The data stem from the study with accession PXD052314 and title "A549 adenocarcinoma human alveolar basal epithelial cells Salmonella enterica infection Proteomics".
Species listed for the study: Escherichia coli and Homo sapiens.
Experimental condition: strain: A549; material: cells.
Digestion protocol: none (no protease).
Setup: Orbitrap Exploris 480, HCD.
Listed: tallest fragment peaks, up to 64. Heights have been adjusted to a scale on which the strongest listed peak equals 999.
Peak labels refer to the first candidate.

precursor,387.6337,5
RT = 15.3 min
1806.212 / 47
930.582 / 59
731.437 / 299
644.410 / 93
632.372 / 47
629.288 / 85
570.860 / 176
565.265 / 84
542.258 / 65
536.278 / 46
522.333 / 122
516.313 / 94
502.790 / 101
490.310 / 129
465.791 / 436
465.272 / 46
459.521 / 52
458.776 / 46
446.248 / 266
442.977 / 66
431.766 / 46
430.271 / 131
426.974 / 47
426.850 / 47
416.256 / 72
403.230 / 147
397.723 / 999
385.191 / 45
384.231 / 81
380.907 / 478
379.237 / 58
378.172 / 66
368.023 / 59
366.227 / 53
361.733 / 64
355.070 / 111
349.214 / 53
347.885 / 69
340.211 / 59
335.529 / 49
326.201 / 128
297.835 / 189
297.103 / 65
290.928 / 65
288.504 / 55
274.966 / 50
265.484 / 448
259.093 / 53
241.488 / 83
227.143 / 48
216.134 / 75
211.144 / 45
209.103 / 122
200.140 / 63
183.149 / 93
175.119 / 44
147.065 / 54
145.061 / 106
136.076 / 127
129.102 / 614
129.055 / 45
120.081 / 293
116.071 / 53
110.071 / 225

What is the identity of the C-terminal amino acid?
V, valine.

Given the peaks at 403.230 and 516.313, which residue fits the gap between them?
The difference is 113.083, which corresponds to leucine or isoleucine (L/I), residue mass 113.084.

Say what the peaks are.
y3 (403.230) | y4 (516.313) | y5 (644.410) | y6 (731.437) | y6²⁺ (366.227) | y7²⁺ (430.271) | y8 (930.582) | y8²⁺ (465.791) | y9²⁺ (522.333) | y10²⁺ (570.860) | y10³⁺ (380.907) | b5²⁺ (340.211) | b5³⁺ (227.143) | b6²⁺ (397.723) | b6³⁺ (265.484) | b7²⁺ (446.248) | b7³⁺ (297.835) | b8²⁺ (502.790) | b8³⁺ (335.529) | precursor-NH3⁵⁺ (384.231) | internal PL-CO (183.149) | internal AK (200.140) | internal PL (211.144) | internal KS (216.134) | Imm-H (110.071)

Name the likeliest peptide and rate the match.
RKTRHDPLAKSKIERV
Conf.: 99%

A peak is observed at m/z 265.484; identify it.
m/z 265.484 is labelled b6³⁺, which refers to the first 6 residues (RKTRHD), charge 3+.

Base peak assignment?
The identity of the m/z 397.723 peak is b6²⁺: the first 6 residues (RKTRHD), charge 2+.

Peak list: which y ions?
y3, y4, y5, y6, y7, y8, y9 and y10.

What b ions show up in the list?
b5, b6, b7 and b8.